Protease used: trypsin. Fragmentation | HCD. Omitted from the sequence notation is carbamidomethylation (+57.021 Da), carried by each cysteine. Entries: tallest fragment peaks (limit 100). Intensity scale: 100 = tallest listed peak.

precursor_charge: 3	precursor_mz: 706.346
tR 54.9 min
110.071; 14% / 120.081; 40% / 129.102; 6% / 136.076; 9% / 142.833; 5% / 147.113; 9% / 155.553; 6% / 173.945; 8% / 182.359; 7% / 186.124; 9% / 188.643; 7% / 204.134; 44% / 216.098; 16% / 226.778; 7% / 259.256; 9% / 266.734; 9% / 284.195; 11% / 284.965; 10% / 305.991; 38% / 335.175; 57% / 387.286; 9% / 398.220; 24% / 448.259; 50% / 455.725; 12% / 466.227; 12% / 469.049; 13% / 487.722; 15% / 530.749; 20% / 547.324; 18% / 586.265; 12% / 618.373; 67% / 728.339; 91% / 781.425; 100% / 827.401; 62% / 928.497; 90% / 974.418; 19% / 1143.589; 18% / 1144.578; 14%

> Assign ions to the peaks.
| m/z | ion |
|---|---|
| 781.425 | y7 |
| 728.339 | b6 |
| 928.497 | y8 |
| 618.373 | y6 |
| 827.401 | b7 |
| 335.175 | y3 |
| 448.259 | y4 |
| 204.134 | y2 |
| 120.081 | immonium F |
| 398.220 | b3 |
| 547.324 | y5 |
| 1143.589 | y10 |
| 216.098 | internal SQ |
| 487.722 | b8²⁺ |
| 110.071 | immonium H |
| 586.265 | b10-H2O²⁺ |
| 284.195 | internal AVL |
| 136.076 | immonium Y |
| 147.113 | y1 |
| 186.124 | y2-H2O |
| 129.102 | y1-H2O |

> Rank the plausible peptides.
IFHSNEVM[+15.9949]SQFYAVLMGK
Certainty: 99%